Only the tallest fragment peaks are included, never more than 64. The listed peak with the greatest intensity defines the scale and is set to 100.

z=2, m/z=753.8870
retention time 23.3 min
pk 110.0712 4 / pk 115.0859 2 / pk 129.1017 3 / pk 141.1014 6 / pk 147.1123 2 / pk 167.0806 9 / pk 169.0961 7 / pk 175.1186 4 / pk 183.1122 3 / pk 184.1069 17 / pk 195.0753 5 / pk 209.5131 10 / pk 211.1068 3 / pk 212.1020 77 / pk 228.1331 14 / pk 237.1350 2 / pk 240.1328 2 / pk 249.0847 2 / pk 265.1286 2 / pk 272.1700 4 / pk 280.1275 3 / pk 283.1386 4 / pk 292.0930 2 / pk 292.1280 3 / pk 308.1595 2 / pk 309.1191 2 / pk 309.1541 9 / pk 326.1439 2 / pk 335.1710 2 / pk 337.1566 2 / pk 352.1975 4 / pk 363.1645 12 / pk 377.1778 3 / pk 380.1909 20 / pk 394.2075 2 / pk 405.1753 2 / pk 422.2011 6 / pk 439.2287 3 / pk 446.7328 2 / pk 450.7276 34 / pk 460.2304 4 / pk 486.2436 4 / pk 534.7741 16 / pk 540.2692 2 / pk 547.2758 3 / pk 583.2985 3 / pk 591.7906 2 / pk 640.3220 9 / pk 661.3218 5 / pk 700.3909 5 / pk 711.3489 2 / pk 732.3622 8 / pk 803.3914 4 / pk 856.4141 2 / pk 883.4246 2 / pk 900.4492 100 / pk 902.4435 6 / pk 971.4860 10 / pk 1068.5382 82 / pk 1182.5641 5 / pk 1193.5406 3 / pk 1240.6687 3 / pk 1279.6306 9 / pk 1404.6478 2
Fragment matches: [(141.1014, "internal PA-CO"), (169.0961, "internal PA"), (175.1186, "y1"), (184.1069, "internal NP-CO"), (211.1068, "b2-NH3"), (212.1020, "internal NP"), (228.1331, "b2"), (240.1328, "internal APA"), (272.1700, "y2"), (283.1386, "internal NPA"), (308.1595, "b3-NH3"), (309.1541, "internal PNP"), (326.1439, "internal NPN"), (380.1909, "internal PNPA"), (422.2011, "b4-NH3"), (439.2287, "b4"), (450.7276, "y9²⁺"), (486.2436, "y10²⁺"), (534.7741, "y11²⁺"), (547.2758, "y5"), (591.7906, "y12²⁺"), (640.3220, "y13²⁺"), (661.3218, "y6"), (732.3622, "y7"), (803.3914, "y8"), (883.4246, "y9-NH3"), (900.4492, "y9"), (971.4860, "y10"), (1068.5382, "y11"), (1182.5641, "y12"), (1279.6306, "y13")]
Shortlist:
* LNPNPAPAANSSTPR, high, 99%
Mods: none
Chemical formula: C63H103N21O22
Precursor error: +0.5 ppm
Explained intensity: 81%
Neutral mass: 1505.759 Da

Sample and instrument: The protease here was trypsin. Instrument = Q Exactive HF-X.